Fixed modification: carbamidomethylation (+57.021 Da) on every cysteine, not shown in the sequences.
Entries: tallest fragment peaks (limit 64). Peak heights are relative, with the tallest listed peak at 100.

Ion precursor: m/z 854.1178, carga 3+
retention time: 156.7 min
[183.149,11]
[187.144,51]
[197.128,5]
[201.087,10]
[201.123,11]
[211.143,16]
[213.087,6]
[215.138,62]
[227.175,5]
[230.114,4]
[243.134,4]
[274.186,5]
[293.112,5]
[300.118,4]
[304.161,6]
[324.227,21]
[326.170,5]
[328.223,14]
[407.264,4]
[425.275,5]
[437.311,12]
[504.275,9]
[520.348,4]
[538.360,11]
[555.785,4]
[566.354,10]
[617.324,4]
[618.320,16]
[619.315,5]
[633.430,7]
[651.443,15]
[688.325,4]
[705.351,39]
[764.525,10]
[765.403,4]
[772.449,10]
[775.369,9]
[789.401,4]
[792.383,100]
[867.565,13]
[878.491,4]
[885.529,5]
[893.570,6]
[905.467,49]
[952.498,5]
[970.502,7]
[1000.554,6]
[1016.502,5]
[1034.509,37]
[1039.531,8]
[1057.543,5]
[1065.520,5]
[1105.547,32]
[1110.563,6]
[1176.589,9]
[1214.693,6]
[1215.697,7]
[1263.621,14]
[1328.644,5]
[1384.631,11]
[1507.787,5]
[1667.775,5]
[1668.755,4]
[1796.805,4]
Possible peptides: {"TLLPLLLESSTESAAEISSNSLER": 0.99}
Modified residues: none | Error: +1.4 ppm | Share of listed intensity explained: 79% | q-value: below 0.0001 | Protein match: E3 ubiquitin-protein ligase UBR4 (Ubr4, A2AN08) | Order taken from the database: T1-L2, S9-E12, S21-L22, E23-R24
Annotation: 183.149 is int LP-CO, 187.144 is a2, 197.128 is b2-H2O, 201.087 is int AE, 201.123 is int IS, 211.143 is int LP, 215.138 is b2, 227.175 is int LL, 230.114 is int SAA, 243.134 is int LE, 304.161 is y2, 324.227 is int LLP, 328.223 is b3, 407.264 is b4-H2O, 425.275 is b4, 437.311 is int LLPL, 504.275 is y4, 520.348 is b5-H2O, 538.360 is b5, 566.354 is int PLLLE, 618.320 is y5, 633.430 is b6-H2O, 651.443 is b6, 688.325 is y6-NH3, 705.351 is y6, 764.525 is b7, 792.383 is y7, 893.570 is b8, 905.467 is y8, 1016.502 is y9-H2O, 1034.509 is y9, 1105.547 is y10, 1176.589 is y11, 1263.621 is y12, 1667.775 is y16, 1796.805 is y17

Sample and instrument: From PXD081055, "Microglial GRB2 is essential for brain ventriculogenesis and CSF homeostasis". Species of origin: Mus musculus. Experimental condition: material: whole brain; genotype: wild type (Grb2 fl/fl control). Digestion protease: trypsin. How were the spectra acquired? On Q Exactive Plus, using HCD.